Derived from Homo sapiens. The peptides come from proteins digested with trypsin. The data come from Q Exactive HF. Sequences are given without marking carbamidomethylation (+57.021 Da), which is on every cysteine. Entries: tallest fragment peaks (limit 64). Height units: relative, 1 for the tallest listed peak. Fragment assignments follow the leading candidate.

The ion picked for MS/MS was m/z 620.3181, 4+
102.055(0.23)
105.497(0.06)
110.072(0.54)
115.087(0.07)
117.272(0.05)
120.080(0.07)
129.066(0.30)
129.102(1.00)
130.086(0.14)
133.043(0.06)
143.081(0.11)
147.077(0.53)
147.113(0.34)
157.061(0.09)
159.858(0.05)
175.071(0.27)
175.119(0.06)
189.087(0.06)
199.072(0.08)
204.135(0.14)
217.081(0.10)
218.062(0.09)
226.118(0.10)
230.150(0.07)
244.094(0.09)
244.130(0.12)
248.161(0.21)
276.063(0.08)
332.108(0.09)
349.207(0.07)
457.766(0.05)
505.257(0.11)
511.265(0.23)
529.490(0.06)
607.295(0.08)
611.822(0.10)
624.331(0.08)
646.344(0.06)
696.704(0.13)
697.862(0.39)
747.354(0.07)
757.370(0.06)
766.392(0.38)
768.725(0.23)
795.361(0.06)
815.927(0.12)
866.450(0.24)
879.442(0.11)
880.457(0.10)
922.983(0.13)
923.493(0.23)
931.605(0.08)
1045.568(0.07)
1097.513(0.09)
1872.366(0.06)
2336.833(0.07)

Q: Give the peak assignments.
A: imm(E) = 102.055, imm(H) = 110.072, imm(F) = 120.080, y1-H2O = 129.102, y1-NH3 = 130.086, a2 = 147.077, y1 = 147.113, b2-H2O = 157.061, b2 = 175.071, int(SE-CO) = 189.087, int(SE-H2O) = 199.072, int(SE) = 217.081, y2-H2O = 230.150, b3-H2O = 244.094, int(DK) = 244.130, y2 = 248.161, int(SED) = 332.108, y3 = 349.207, y13+++ = 511.265, b11-H2O++ = 607.295, y11++ = 624.331, y18+++ = 696.704, y12++ = 697.862, b7 = 747.354, y13++ = 766.392, y20+++ = 768.725, y14++ = 815.927, y15++ = 866.450, y16++ = 922.983, y16++ isotope = 923.493

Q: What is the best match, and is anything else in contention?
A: {"SSSEDKITVHFINRDGETLTTK": "99%"}

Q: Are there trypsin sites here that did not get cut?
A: The sequence shows 2: after K6 and R14.